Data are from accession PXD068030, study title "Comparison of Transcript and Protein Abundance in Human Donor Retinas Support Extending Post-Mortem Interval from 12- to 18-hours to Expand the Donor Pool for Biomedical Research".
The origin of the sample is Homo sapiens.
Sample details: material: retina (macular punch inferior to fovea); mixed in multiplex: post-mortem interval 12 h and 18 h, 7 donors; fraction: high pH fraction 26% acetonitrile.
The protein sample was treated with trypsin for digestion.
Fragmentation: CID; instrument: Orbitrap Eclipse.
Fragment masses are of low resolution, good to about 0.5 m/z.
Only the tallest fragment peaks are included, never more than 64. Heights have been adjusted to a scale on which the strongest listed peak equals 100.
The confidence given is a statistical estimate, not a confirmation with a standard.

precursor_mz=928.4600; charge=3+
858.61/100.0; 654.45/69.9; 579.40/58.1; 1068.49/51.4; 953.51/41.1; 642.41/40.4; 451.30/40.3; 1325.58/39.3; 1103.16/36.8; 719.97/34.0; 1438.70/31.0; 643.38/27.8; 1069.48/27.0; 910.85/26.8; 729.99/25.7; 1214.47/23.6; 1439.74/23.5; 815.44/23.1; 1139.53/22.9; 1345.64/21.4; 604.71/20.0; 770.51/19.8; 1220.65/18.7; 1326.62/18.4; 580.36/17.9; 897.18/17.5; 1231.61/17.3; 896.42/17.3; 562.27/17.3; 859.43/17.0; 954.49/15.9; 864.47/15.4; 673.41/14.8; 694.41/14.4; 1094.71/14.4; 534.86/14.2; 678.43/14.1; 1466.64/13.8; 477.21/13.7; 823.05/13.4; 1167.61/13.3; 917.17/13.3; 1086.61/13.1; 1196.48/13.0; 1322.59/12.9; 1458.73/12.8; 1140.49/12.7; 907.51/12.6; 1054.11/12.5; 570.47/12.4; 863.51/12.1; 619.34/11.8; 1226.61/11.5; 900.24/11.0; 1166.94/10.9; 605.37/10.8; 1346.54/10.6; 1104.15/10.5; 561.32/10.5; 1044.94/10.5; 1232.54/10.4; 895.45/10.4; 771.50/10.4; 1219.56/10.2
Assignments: 451.30 y1 +K[+304.2071], 579.40 y2 +Q, 678.43 y3 +V, 1231.61 y7, 1345.64 y8 +N, 673.41 y8^2, 1458.73 y9 +L, 729.99 y9^2, 823.05 y11^2 +SV, 694.41 b3 +[+304.2071]-NFQ, 1139.53 b7, 1226.61 b8 +S, 1325.58 b9 +V, 1438.70 b10 +L, 719.97 b10^2, 1103.16 b16^2, 1166.94 b17^2 +Q, 561.32 y2-H2O, 770.51 y10-H2O^2, 654.45 b9-H2O^2, 477.21 y5^2 or b5^2, 534.86 y6^2 or b6^2, 858.61 y12^2 or b12^2, 953.51 y5 or b5, 1068.49 y6 or b6, 580.36 y2+i, 1140.49 b7+i, 1232.54 y7+i, 1326.62 b9+i, 1346.54 y8+i, 1439.74 b10+i
Suggested sequence: [+304.2071]-NFQC[+57.0215]VDASVLNYDC[+57.0215]DVQK[+304.2071] 0.99
Mods: a TMTpro tag on the N-terminus, carbamidomethylation on C4, carbamidomethylation on C14 and a TMTpro tag on K18; Elemental formula: C107[13C]14H189N27[15N]4O39S2; Share of listed intensity explained: 61%; Cleavages seen: 9 of 17; Source protein: Disintegrin and metalloproteinase domain-containing protein 9 (ADAM9, Q13443); Location: 631-648; Taxon: Homo sapiens; Stretches of unproven order: N1-Q3, C4-A7, Y12-D15